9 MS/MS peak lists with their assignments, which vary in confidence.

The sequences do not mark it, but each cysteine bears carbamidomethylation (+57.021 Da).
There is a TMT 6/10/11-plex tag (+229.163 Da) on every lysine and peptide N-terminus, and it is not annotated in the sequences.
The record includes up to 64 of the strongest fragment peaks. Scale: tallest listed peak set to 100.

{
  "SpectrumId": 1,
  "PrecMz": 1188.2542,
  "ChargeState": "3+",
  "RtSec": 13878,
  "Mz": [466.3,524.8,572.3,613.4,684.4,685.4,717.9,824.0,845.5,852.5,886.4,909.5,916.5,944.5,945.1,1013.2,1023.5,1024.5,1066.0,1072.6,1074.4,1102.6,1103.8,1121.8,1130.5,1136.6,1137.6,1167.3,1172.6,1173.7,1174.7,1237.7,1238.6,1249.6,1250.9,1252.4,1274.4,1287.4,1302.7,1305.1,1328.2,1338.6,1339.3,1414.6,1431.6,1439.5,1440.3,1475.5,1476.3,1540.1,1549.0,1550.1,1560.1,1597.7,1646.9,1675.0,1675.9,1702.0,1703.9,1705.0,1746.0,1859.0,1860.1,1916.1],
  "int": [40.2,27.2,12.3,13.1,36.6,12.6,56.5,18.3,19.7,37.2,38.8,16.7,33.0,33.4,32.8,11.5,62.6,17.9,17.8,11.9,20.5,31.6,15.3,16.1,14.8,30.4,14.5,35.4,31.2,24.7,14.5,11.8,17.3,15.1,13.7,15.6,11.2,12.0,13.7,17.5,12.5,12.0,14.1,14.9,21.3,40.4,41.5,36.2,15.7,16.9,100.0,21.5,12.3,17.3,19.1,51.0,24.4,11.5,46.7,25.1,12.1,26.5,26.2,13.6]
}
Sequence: GATLICAWAEEGADALGPDGQLLHSDAFPPPR picked at isotope +1 [0.99]
PTMs: only the fixed ones
Cleavages seen: 19 of 31
Order taken from the database: G1-L4, I5-C6, A9-E10, G12-D14, P18-D19, G20-Q21, S25-D26, P30-R32
Peak identities:
  466.3 y4
  572.3 b4
  613.4 y5
  684.4 y6
  717.9 y13^2
  824.0 y15^2
  845.5 b6
  852.5 y16^2
  886.4 y8
  909.5 y17^2
  916.5 b7
  944.5 y18^2
  1023.5 y9
  1024.5 y9 13C
  1066.0 y21^2
  1102.6 b8
  1103.8 b8 13C
  1121.8 y22-H2O^2
  1130.5 y22^2
  1136.6 y10
  1137.6 y10 13C
  1249.6 y11
  1302.7 b10
  1338.6 b24^2
  1439.5 y27^2 or b26^2
  1475.5 b27^2
  1549.0 b28^2
  1597.7 b29^2
  1646.9 y15
  1675.0 b14
  1675.9 b14 13C
  1703.9 y16
  1705.0 y16 13C
  1746.0 b15
  1859.0 b16
  1860.1 b16 13C
  1916.1 b17

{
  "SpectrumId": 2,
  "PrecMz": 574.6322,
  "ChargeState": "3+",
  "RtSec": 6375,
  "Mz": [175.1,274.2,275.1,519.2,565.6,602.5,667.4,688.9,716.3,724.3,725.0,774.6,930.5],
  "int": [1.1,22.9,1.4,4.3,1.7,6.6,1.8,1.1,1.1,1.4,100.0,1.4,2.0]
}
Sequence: SSDTVSRLEEDVR [0.90]
PTMs: only the fixed ones
Cleavages seen: 3 of 12
Protein: Coronin-1A (Coro1a, Q91ZN1)
Cleavage: one end was not made by the enzyme
Order taken from the database: S1-D3, T4-D11
Peak identities:
  175.1 y1
  274.2 y2
  519.2 b3
  602.5 y10^2
  725.0 b11^2

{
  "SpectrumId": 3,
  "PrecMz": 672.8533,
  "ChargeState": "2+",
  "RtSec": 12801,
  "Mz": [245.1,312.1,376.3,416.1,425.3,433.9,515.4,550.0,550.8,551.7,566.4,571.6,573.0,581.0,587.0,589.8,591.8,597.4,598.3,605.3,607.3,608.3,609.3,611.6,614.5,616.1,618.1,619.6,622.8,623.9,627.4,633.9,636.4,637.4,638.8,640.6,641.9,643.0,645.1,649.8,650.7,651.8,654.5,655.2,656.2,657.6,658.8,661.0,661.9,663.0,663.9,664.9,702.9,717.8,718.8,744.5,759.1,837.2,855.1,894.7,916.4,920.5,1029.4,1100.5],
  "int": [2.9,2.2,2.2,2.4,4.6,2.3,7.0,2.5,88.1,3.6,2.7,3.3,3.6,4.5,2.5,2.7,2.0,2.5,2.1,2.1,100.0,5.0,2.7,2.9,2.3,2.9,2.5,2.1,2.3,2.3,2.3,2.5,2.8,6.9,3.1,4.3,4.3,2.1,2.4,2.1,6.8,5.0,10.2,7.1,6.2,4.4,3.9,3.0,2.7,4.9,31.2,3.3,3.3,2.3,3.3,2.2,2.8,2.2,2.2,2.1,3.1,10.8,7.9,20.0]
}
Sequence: NECDPALALL [0.70]
Peak identities:
  245.1 y2
  597.4 y6
  605.3 a3
  616.1 b3-NH3
  663.9 p-H2O^2
  916.4 b6
  1029.4 b7
  1100.5 b8

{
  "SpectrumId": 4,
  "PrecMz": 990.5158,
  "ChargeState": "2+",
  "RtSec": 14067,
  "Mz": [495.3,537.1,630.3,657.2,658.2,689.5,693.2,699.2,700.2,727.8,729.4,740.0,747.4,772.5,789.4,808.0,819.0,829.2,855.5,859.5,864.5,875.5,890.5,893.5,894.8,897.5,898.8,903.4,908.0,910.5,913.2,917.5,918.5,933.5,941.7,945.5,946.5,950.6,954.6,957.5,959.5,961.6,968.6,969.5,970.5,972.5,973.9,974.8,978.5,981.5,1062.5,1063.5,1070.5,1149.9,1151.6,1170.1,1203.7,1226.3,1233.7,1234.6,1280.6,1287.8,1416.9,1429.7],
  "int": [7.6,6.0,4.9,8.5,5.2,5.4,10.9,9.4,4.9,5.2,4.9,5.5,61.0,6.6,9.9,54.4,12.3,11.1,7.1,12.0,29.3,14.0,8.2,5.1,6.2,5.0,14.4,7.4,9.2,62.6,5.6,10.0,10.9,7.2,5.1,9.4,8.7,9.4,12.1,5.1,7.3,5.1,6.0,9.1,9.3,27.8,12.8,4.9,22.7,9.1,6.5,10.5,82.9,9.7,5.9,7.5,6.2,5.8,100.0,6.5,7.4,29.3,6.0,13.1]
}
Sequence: ENNIEQIYPVNAISF [0.90]
PTMs: only the fixed ones
Cleavages seen: 6 of 14
Protein: BUB3 mitotic checkpoint protein (Bub3, A0A8I5ZYB5)
Cleavage: one end was not made by the enzyme
Order taken from the database: E1-I4, P9-V10, N11-F15
Peak identities:
  729.4 y7-H2O
  747.4 y7
  893.5 y8-NH3
  910.5 y8
  957.5 b6
  981.5 p-H2O^2
  1070.5 b7
  1151.6 y10
  1233.7 b8
  1234.6 b8 13C
  1280.6 y11
  1429.7 b10

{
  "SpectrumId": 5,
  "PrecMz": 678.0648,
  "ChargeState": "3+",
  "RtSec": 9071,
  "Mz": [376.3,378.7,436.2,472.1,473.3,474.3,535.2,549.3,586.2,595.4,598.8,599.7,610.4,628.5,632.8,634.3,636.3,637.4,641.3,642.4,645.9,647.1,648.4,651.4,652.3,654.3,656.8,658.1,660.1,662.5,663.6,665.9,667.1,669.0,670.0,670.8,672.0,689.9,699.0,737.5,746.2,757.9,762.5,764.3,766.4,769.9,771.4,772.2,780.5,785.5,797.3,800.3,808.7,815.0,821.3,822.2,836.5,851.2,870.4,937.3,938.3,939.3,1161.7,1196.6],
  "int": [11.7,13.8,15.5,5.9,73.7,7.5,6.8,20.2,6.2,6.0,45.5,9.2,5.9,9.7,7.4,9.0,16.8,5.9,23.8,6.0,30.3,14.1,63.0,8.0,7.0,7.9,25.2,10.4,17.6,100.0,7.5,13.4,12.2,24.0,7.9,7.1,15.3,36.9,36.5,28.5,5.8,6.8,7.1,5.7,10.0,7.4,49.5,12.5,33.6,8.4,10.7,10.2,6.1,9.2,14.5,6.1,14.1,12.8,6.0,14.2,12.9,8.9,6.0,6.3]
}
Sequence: SARPDDLLVVTYPK [0.99]
PTMs: only the fixed ones
Cleavages seen: 8 of 13
Protein: Sulfotransferase 1E1 (Sult1e1, P52844)
Cleavage: one end was not made by the enzyme
Order taken from the database: S1-P4, L7-V9
Peak identities:
  376.3 y1
  378.7 b5^2
  436.2 b6^2
  473.3 y2
  474.3 y2 13C
  549.3 b8^2 or y12^3
  598.8 b9^2
  636.3 y3
  637.4 y3 13C
  641.3 b4
  642.4 b4 13C
  648.4 b10^2
  672.0 p-H2O^3
  689.9 b11-H2O^2
  699.0 b11^2
  737.5 y4
  771.4 b12-H2O^2
  780.5 b12^2
  836.5 y5
  1161.7 y8
  1196.6 b9

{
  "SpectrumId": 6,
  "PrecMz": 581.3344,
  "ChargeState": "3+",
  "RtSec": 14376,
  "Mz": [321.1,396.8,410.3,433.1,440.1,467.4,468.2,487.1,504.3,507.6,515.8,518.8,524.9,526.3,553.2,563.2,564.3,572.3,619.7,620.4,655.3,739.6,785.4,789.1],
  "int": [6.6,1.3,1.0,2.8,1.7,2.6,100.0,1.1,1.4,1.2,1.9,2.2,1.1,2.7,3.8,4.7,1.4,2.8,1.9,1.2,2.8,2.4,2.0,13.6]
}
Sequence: IIEEAPATIAAPAVF [0.90]
PTMs: only the fixed ones
Cleavages seen: 4 of 14
Cleavage: one end was not made by the enzyme
Order taken from the database: I1-A5, P6-A11, P12-A13
Peak identities:
  433.1 y4
  468.2 b7-H2O^2
  518.8 b8-H2O^2
  655.3 b11^2
  739.6 b13^2
  785.4 b5
  789.1 b14^2

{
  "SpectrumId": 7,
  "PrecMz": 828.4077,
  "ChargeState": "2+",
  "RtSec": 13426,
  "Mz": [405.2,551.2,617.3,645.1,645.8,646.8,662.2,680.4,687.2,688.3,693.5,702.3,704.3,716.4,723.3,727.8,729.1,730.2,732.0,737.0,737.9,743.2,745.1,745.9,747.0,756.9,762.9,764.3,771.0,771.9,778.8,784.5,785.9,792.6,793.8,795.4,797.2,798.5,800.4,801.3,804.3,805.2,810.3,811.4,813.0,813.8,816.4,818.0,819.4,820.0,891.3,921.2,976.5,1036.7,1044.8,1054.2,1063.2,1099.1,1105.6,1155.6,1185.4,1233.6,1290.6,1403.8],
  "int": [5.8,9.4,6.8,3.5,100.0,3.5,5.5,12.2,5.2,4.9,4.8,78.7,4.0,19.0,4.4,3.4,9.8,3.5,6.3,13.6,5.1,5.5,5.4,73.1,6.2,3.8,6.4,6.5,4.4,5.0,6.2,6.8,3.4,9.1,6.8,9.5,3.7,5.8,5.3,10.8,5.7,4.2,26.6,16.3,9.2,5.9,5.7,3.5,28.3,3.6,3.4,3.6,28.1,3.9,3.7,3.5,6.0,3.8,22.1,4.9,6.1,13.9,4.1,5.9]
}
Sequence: DNQELFEQGLSF [0.99]
PTMs: only the fixed ones
Cleavages seen: 6 of 11
Protein: Large ribosomal subunit protein mL44 (Mrpl44, A6JW80)
Cleavage: one end was not made by the enzyme
Order taken from the database: D1-E4, L5-F6, S11-F12
Peak identities:
  551.2 y5
  680.4 y6
  716.4 b4
  801.3 a5
  810.3 y7-NH3
  819.4 p-H2O^2
  976.5 b6
  1105.6 b7
  1233.6 b8
  1290.6 b9
  1403.8 b10

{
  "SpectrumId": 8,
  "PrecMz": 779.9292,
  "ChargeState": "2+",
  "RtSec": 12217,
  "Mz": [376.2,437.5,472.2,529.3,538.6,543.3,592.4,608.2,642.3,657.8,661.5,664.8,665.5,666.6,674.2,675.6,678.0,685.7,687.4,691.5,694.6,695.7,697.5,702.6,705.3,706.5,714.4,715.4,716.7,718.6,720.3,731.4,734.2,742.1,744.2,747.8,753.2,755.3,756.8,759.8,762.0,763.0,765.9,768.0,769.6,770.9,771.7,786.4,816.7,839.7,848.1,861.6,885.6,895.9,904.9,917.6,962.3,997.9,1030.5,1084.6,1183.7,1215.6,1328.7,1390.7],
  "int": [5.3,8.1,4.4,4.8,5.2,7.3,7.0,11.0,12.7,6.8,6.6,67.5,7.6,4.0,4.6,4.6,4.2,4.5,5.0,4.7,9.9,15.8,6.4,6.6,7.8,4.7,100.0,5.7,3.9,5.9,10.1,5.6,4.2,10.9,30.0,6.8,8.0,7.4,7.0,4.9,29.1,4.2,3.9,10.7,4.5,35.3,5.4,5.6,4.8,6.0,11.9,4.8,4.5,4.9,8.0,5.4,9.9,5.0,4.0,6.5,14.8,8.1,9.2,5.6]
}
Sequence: EIAVGDSEGQIVI [0.65]
Peak identities:
  529.3 y5
  543.3 b3
  642.3 b4
  770.9 p-H2O^2
  786.4 a6
  1030.5 b8
  1183.7 y12-NH3
  1215.6 b10
  1328.7 b11

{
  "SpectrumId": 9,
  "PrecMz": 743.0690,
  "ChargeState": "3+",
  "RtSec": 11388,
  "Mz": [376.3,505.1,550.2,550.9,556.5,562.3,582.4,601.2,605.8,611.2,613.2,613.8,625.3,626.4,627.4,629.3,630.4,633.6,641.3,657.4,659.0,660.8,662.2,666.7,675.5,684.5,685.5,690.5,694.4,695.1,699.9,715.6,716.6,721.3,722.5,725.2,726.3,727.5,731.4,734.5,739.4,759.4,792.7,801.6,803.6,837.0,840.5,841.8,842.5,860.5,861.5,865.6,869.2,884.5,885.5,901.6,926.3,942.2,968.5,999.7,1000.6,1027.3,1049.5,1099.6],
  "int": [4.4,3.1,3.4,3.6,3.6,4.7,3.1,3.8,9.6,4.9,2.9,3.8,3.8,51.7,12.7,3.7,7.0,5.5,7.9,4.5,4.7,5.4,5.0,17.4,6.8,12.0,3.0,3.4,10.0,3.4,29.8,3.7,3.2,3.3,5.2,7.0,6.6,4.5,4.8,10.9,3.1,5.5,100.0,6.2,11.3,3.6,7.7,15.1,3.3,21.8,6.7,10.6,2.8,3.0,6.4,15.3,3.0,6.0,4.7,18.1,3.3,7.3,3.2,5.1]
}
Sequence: ADTELTPAACGATLPALGLR [0.90]
PTMs: only the fixed ones
Cleavages seen: 7 of 19
Cleavage: one end was not made by the enzyme
Order taken from the database: A1-L5, P7-A9, G11-A12, P15-R20
Peak identities:
  626.4 y6
  627.4 y6 13C
  684.5 y14^2
  694.4 b12^2
  739.4 y7
  759.4 b5
  792.7 b14-H2O^2
  840.5 y8
  842.5 b6-H2O
  860.5 b6
  861.5 b6 13C
  968.5 y10
  1099.6 b9

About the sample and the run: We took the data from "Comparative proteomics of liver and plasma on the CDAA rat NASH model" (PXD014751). The sample originates from Rattus norvegicus. Enzyme used for proteolysis: trypsin. For these measurements the instrument was Orbitrap Fusion Lumos and fragmentation was done by CID. Fragment masses are of low resolution, good to about 0.5 m/z.